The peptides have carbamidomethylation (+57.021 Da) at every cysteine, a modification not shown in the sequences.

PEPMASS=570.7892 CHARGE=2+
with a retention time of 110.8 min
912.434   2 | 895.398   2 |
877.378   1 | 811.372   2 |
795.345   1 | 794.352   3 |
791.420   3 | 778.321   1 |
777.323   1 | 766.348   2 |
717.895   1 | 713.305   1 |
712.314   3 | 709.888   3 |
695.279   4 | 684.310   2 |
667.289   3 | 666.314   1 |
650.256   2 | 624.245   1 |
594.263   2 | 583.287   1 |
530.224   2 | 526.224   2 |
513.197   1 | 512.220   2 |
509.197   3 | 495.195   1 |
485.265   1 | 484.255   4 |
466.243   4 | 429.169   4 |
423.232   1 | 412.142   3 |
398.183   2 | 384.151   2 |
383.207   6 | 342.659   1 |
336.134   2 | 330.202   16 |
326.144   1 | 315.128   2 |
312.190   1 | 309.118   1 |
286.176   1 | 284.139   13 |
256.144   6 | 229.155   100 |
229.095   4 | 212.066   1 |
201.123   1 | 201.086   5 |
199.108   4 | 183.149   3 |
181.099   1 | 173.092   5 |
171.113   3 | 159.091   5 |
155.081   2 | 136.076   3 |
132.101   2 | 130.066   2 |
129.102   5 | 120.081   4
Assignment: AENNPWVTPI, 99%
Calculated monoisotopic mass: 1139.5611 Da | Mass error: +2.4 ppm | Intensity explained: 75% | Cleavages seen: 8 of 9 | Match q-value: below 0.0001 | From protein: Ras suppressor protein 1 (RSU1, Q15404) | Residues: 213-222 | Taxon: Homo sapiens | Measured neutral mass: 1139.564 Da | Termini: one end was not made by the enzyme
Fragment assignments:
- y1, 132.101
- y2, 229.155
- y3, 330.202
- b2, 201.086
- b3, 315.128
- b4, 429.169
- b5, 526.224
- b6, 712.314
- b7, 811.372
- b8, 912.434
- y3-H2O, 312.190
- b4-NH3, 412.142
- b5-NH3, 509.197
- b6-NH3, 695.279
- b7-NH3, 794.352
- b8-NH3, 895.398
- a2, 173.092
- a6, 684.310
- int(TP-CO), 171.113
- int(TP-H2O), 181.099
- int(TP), 199.108
- int(VT), 201.123
- int(PW-CO), 256.144
- int(PW), 284.139
- int(NNP), 326.144
- int(PWV), 383.207
- int(NPW), 398.183
- int(PWVT), 484.255
- imm W, 159.091

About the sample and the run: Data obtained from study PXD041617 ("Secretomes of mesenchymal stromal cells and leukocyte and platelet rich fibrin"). Species sampled: Homo sapiens. Recorded for this sample: material: L-PRF conditioned medium; extract: conditioned medium, 3 kDa ultrafiltration. Digestion was done with trypsin. Acquisition details: instrument LTQ Orbitrap Elite, fragmentation HCD.